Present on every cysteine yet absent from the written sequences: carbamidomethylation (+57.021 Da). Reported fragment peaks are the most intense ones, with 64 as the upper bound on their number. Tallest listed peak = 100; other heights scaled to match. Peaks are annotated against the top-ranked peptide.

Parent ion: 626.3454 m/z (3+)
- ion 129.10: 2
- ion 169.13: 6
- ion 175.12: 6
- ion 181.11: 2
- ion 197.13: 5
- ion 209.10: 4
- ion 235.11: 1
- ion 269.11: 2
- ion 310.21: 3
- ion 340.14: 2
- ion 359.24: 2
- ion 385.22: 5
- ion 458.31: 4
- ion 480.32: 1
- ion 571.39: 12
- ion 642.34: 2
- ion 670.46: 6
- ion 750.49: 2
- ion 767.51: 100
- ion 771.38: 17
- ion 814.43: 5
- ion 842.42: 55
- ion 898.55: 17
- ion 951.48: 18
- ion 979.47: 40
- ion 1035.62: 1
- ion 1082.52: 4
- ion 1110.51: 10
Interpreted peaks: {"y7": 767.51, "b7": 842.42, "b8": 979.47, "a8": 951.48, "b6": 771.38, "y8": 898.55, "y5": 571.39, "b9": 1110.51, "int. PV-CO": 169.13, "y1": 175.12, "y6": 670.46, "b3": 385.22, "int. PV": 197.13, "y4": 458.31, "a9": 1082.52, "int. AH": 209.10, "int. PVL": 310.21, "y3": 359.24, "y7-NH3": 750.49, "b5": 642.34, "int. HM": 269.11, "int. AH-CO": 181.11, "int. AHM": 340.14, "y9": 1035.62, "int. PVLVA": 480.32}
Peptide call: RIDWAEAHMPVLVALR
Probability: 0.99
Other possibilities: nothing close
Modifications: none
Monoisotopic mass: 1876.0142 Da
Precursor error: +0.1 ppm
Share of listed intensity explained: 98%
Bonds covered: 11 of 15
Protein: Adenosylhomocysteinase (ahcY1, A0A060HIF9)
Protein positions: 25-40
Taxon: Nitrososphaera viennensis
Order not fixed by the main ion series: R1-D3, W4-A5, A14-L15

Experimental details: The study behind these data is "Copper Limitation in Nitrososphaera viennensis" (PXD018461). The analysed material came from Nitrososphaera viennensis EN76. Experimental condition: strain: EN76; material: cells; treatment: copper limitation (TETA chelator); time: 13 days; extract: TRIzol protein extract. Digested with trypsin. Which instrument? Q Exactive Plus. Peaks come from MaxQuant's processed lists, in which most multiply charged fragments are given as 1+.